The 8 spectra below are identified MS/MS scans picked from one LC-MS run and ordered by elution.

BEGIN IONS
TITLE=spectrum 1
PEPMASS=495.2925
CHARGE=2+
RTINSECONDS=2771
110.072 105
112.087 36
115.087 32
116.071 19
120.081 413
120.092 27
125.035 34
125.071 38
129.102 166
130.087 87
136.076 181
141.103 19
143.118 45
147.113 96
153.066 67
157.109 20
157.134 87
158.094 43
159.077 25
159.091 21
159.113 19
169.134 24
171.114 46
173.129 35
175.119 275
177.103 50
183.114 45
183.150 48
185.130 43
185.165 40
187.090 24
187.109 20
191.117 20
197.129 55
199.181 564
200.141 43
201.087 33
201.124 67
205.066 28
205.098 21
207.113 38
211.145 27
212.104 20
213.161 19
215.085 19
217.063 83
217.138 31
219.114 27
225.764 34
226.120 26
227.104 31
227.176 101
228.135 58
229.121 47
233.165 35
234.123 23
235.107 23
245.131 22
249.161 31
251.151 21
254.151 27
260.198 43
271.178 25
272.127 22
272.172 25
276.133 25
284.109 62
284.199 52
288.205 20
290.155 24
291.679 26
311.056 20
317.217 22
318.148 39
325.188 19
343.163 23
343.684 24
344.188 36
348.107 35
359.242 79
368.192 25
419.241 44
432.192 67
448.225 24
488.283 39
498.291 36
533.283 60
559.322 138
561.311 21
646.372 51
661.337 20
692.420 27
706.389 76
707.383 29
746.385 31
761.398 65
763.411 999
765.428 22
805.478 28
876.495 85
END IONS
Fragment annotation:
  175.119 y1
  288.205 y2
  359.242 y3
  488.283 y4
  559.322 y5
  706.389 y6
  763.411 y7
  876.495 y8
  227.176 b2
  284.199 b3
  157.109 y1-H2O
  158.094 y1-NH3
  271.178 y2-NH3
  746.385 y7-NH3
  199.181 a2
  143.118 internal IG-CO
  157.134 internal AL-CO
  171.114 internal IG
  177.103 internal GF-CO
  185.130 internal AL
  191.117 internal FA-CO
  201.087 internal AE
  205.098 internal GF
  219.114 internal FA
  272.127 internal AEA
  276.133 internal GFA
  112.087 imm. R-NH3
  120.081 imm. F
Leading candidate: LIGFAEALR
Posterior probability: 99%
Alternatives: nothing close

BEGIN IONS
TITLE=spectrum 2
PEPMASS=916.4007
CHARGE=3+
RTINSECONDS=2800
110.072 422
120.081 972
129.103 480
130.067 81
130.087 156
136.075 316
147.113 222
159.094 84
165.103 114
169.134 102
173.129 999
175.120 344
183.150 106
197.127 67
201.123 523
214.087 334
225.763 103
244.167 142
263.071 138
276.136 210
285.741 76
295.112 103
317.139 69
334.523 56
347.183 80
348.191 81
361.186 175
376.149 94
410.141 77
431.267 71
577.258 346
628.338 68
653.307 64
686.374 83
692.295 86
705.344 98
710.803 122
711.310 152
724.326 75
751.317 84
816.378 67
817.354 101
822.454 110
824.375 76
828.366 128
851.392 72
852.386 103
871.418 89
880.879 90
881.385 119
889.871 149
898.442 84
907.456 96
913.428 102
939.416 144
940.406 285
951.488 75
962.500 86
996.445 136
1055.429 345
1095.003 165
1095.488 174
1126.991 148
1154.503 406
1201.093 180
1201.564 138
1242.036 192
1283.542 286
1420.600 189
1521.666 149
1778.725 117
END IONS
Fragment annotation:
  175.120 y1
  361.186 y3
  577.258 y5
  692.295 y6
  940.406 y8
  1055.429 y9
  1154.503 y10
  1283.542 y11
  1420.600 y12
  710.803 y12²⁺
  1521.666 y13
  1778.725 y15
  889.871 y15²⁺
  939.416 y16²⁺
  1126.991 y19²⁺
  201.123 b2
  348.191 b3
  880.879 y15-H2O²⁺
  724.326 b12-NH3²⁺
  173.129 a2
  263.071 internal M(+15.99)D
  295.112 internal FM(+15.99)
  410.141 internal FM(+15.99)D
  110.072 imm. H
  120.081 imm. F
  711.310 y12²⁺ iso1
  881.385 y15-H2O²⁺ iso1
Leading candidate: TVFM(+15.99)DM(+15.99)LVEQTHEVDTFDSEGER
Posterior probability: 99%
Alternatives: nothing close

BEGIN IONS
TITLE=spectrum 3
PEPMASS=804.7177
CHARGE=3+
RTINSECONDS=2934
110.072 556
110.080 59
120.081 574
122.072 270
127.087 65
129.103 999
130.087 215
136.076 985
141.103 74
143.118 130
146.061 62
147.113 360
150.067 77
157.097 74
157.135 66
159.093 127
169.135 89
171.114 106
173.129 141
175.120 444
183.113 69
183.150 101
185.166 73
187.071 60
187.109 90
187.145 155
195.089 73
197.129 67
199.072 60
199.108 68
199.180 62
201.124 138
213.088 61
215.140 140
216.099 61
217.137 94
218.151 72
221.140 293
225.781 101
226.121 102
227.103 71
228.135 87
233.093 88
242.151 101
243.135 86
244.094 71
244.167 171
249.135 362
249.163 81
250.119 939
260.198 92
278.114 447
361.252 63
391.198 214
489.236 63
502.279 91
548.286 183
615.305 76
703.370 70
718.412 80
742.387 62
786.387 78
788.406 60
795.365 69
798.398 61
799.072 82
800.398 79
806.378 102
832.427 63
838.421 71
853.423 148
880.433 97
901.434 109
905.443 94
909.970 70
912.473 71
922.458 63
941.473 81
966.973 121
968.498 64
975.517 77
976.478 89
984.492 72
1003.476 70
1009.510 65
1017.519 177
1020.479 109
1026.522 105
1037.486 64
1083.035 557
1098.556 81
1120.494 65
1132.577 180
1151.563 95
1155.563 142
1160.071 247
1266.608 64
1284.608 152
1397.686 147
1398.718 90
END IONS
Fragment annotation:
  147.113 y1
  260.198 y2
  912.473 y8
  1026.522 y9
  1155.563 y10
  1284.608 y11
  1397.686 y12
  901.434 y16²⁺
  278.114 b2
  391.198 b3
  129.103 y1-H2O
  130.087 y1-NH3
  838.421 y7-NH3
  1009.510 y9-NH3
  1266.608 y11-H2O
  250.119 a2
  110.072 imm. H
  136.076 imm. Y
Leading candidate: NYIGYGM(+15.99)SLLEENGHDEITIK
Posterior probability: 99%
Alternatives: nothing close

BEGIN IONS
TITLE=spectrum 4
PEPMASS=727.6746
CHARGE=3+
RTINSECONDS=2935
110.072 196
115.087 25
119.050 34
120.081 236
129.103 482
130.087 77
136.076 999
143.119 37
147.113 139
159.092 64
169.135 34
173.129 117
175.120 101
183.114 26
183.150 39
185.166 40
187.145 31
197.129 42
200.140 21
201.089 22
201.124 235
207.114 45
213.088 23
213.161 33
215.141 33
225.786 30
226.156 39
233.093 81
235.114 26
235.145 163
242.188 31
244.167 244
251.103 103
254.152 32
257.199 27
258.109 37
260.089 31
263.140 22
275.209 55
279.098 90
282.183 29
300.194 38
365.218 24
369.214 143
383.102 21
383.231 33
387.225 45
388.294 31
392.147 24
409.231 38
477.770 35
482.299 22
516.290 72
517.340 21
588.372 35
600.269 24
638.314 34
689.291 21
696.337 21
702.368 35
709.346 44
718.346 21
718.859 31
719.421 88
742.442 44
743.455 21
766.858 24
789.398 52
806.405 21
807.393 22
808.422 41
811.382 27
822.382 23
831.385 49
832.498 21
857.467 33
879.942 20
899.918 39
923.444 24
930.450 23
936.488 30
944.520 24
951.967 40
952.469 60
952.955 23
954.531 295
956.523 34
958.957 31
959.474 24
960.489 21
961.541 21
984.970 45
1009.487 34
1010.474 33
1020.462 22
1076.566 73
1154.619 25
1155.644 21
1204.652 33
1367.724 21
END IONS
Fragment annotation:
  147.113 y1
  275.209 y2
  388.294 y3
  517.340 y4
  588.372 y5
  719.421 y6
  832.498 y7
  961.541 y8
  1076.566 y9
  1204.652 y10
  1367.724 y11
  806.405 y13²⁺
  879.942 y14²⁺
  923.444 y15²⁺
  951.967 y16²⁺
  1009.487 y17²⁺
  279.098 b2
  129.103 y1-H2O
  130.087 y1-NH3
  257.199 y2-H2O
  944.520 y8-NH3
  251.103 a2
  260.089 internal DGS
  392.147 internal FED
  120.081 imm. F
  136.076 imm. Y
  952.469 y16²⁺ iso1
Leading candidate: YDGSFEDYKDELMAEIKK
Posterior probability: 99%
Alternatives: nothing close

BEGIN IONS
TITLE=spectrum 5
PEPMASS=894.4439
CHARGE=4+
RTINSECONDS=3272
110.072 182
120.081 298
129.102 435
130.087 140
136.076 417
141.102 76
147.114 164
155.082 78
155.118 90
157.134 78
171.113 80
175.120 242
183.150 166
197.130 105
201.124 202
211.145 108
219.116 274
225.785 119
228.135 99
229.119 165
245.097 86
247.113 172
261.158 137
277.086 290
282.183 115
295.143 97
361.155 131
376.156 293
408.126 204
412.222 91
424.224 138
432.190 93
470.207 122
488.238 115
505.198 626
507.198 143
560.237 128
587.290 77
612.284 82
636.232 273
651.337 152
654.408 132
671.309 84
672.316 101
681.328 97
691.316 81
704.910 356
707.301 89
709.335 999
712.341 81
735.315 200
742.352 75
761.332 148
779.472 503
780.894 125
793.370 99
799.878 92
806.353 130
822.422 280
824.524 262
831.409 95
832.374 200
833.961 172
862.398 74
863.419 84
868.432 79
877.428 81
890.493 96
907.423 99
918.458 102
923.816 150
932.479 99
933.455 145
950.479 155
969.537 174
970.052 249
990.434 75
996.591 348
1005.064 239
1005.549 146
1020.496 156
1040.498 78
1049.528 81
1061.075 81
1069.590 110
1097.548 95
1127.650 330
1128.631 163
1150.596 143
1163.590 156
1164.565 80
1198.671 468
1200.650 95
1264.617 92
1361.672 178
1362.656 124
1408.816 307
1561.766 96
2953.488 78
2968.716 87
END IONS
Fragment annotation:
  175.120 y1
  654.408 y5
  824.524 y7
  996.591 y9
  1127.650 y10
  1198.671 y11
  1408.816 y13
  704.910 y13²⁺
  833.961 y16²⁺
  890.493 y17²⁺
  969.537 y19²⁺
  1005.064 y20²⁺
  1150.596 y22²⁺
  923.816 y27³⁺
  229.119 b2
  376.156 b3
  505.198 b4
  636.232 b5
  735.315 b6
  806.353 b7
  671.309 b6-CH4SO
  742.352 b7-CH4SO
  201.124 a2
  282.183 internal PLA
  361.155 internal MTAG
  408.126 internal M(+15.99)EM
  470.207 internal PAGPM(+15.99)
  507.198 internal M(+15.99)EMV
  110.072 imm. H
  136.076 imm. Y
Leading candidate: DIM(+15.99)EMVAPAGPM(+15.99)YQAGTLSGNPLAMTAGIHTLKR
Posterior probability: 98%
Alternatives: nothing close

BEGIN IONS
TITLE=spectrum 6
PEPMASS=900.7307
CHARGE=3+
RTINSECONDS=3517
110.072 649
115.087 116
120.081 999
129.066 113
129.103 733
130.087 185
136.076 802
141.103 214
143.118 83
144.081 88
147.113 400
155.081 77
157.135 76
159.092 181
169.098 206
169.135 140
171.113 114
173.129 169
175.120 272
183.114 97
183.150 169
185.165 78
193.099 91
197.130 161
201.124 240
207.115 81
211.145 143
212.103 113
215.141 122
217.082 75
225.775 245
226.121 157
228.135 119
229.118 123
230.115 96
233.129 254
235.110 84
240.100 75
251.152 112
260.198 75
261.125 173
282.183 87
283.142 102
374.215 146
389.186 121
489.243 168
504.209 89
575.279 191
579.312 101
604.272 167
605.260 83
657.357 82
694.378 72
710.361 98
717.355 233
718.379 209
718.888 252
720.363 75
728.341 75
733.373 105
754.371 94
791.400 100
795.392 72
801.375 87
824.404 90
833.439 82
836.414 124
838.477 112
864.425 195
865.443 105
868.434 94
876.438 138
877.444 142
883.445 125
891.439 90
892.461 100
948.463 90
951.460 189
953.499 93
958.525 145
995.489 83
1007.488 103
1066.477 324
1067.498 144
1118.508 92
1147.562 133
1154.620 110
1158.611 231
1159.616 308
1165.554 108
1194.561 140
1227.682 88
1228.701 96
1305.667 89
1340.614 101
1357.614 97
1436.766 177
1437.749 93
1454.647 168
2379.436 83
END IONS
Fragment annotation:
  175.120 y1
  374.215 y3
  489.243 y4
  604.272 y5
  717.355 y6
  864.425 y7
  951.460 y8
  1066.477 y9
  1194.561 y10
  1357.614 y11
  1454.647 y12
  171.113 b2
  389.186 b4
  143.118 a2
  504.209 internal PYQD
  120.081 imm. F
  136.076 imm. Y
Leading candidate: IGM(+15.99)AFDVM(+15.99)GYEPYQDSFLDDQAR
Posterior probability: 90%
Alternatives: nothing close

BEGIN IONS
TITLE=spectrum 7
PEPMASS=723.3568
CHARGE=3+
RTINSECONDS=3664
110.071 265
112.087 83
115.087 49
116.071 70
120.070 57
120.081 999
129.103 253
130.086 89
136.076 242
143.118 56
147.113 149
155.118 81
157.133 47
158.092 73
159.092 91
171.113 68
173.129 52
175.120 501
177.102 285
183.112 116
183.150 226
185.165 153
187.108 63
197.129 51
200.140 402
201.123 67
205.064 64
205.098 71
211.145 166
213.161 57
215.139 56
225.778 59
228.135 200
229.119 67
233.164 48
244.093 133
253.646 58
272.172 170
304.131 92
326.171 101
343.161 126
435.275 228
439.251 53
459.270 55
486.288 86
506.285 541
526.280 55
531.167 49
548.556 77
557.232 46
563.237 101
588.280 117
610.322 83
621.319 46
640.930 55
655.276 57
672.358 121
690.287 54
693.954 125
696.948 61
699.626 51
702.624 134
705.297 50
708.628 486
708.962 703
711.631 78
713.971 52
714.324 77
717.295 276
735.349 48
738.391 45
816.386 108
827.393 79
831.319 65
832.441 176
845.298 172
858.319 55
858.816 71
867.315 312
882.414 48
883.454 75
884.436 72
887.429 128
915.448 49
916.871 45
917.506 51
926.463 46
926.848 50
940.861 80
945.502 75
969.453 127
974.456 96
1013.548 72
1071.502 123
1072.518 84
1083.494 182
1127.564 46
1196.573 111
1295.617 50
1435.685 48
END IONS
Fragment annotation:
  175.120 y1
  272.172 y2
  506.285 y4
  253.646 y4²⁺
  621.319 y5
  735.349 y6
  882.414 y7
  969.453 y8
  1083.494 y9
  1196.573 y10
  228.135 b2
  343.161 b3
  158.092 y1-NH3
  200.140 a2
  304.131 internal VGM(+15.99)
  110.071 imm. H
  112.087 imm. R-NH3
  120.081 imm. F
Leading candidate: NLDQVVGM(+15.99)VLNSFNDPHPR
Posterior probability: 99%
Alternatives: nothing close

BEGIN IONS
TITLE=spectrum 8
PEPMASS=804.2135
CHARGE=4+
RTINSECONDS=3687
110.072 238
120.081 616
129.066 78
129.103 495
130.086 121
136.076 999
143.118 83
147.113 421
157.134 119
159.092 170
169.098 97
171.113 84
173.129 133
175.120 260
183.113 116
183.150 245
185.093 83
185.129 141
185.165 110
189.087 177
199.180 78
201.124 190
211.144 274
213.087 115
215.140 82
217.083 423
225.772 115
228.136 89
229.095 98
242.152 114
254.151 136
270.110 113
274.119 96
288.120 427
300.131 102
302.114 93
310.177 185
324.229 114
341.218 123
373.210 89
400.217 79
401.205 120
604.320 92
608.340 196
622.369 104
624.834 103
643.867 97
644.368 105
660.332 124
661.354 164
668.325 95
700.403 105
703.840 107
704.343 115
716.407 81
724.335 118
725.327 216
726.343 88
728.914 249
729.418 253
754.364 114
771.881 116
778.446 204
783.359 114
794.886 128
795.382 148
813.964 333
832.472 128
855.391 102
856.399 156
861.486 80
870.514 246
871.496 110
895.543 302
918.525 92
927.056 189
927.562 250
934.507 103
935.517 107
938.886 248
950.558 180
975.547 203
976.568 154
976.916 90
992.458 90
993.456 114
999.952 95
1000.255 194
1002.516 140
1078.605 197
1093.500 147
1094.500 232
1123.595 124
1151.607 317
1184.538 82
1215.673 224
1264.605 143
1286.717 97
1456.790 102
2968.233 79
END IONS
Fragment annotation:
  175.120 y1
  700.403 y6
  950.558 y8
  1078.605 y9
  1215.673 y10
  608.340 y10²⁺
  728.914 y13²⁺
  778.446 y14²⁺
  813.964 y15²⁺
  870.514 y16²⁺
  927.056 y17²⁺
  895.543 y25³⁺
  217.083 b2
  288.120 b3
  401.205 b4
  1151.607 b11
  624.834 b12²⁺
  918.525 y17-NH3²⁺
  270.110 b3-H2O
  189.087 a2
  373.210 a4
  228.136 internal AVG
  242.152 internal GAI
  300.131 internal QNG
  324.229 internal PIL
  341.218 internal LAVG
  622.369 internal PTRPAV
  110.072 imm. H
  729.418 y13²⁺ iso1
  927.562 y17²⁺ iso1
Leading candidate: SEALEPTRPAVPILLAVGAIHQHLIQNGLR
Posterior probability: 98%
Alternatives: nothing close

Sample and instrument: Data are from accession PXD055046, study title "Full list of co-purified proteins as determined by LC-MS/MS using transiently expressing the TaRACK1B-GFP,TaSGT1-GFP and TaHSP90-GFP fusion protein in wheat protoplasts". In terms of species, the sample is from Triticum aestivum. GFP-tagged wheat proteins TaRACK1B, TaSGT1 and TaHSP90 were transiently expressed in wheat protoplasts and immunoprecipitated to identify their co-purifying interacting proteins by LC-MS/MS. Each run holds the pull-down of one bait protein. Protoplasts harvested 16 h after transfection, lysed, immunoprecipitated on beads, glycine elution; SDS lysis, overnight trypsin digestion, C18 desalting; nanoLC (Easy nLC) Q Exactive LC-MS/MS, data-dependent acquisition. Experimental condition: material: protoplasts; genotype: transient expression of TaSGT1-GFP; treatment: bait TaSGT1-GFP; time: 16 h after transfection; extract: immunoprecipitation eluate. Digestion was done with trypsin. For these spectra the fragmentation method was HCD.